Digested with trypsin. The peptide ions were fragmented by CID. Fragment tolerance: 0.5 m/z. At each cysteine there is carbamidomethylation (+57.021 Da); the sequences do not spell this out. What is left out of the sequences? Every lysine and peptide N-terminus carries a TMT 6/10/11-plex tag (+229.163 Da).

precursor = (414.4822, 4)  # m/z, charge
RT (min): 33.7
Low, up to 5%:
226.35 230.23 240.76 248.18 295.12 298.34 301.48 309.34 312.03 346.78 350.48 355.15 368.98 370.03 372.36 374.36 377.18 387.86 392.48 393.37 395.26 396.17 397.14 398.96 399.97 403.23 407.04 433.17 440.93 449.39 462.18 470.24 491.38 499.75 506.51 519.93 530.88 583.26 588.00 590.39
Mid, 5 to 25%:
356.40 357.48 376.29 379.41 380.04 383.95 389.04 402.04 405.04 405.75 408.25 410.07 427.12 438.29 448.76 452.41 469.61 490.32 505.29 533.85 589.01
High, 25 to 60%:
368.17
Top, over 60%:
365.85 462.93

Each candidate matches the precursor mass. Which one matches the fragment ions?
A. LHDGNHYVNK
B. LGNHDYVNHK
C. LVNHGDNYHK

A, peptide LHDGNHYVNK.

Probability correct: 0.98
Fragment annotation:
  356.40 b7+++
  376.29 y1
  377.18 y1 isotope
  383.95 b5++
  410.07 p-H2O++++
  452.41 b6++ or a2
  490.32 y2
  491.38 y2 isotope
  533.85 b7++